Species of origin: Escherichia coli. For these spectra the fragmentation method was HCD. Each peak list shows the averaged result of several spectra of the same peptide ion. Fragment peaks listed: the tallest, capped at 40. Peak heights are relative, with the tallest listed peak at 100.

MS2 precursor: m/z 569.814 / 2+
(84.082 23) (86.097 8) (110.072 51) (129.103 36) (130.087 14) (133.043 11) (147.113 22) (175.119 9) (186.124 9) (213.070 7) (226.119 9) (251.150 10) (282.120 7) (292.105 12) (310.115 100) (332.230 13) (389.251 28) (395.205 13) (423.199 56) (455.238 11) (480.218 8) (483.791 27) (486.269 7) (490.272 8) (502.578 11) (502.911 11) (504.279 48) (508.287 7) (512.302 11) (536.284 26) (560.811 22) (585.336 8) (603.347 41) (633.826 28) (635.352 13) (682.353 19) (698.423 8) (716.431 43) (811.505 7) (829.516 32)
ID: DGHLIVNGK(+58.01)K (prob. 99%)
Mods: carboxymethylation on K9
Molecular formula: C49H83N15O16
Calculated mass: 1137.6142 Da
Backbone bonds with an ion: 7 of 9
Protein match: Glyceraldehyde-3-phosphate dehydrogenase A (gapA, P0A9B2)
Protein positions: 62-71
Species: Escherichia coli
Stretches of unproven order: N7-K9
What each peak is:
m/z 84.08: immonium K-17
m/z 86.10: immonium L/I
m/z 110.07: immonium H
m/z 129.10: y1-18
m/z 130.09: y1-17
m/z 147.11: y1
m/z 251.15: int HL
m/z 282.12: a3
m/z 292.11: b3-18
m/z 310.12: b3
m/z 395.21: a4
m/z 423.20: b4
m/z 483.79: y8^2+
m/z 486.27: y4-18
m/z 504.28: y4
m/z 508.29: a5
m/z 512.30: y9^2+
m/z 536.28: b5
m/z 560.81: p-18^2+
m/z 603.35: y5
m/z 635.35: b6
m/z 716.43: y6
m/z 829.52: y7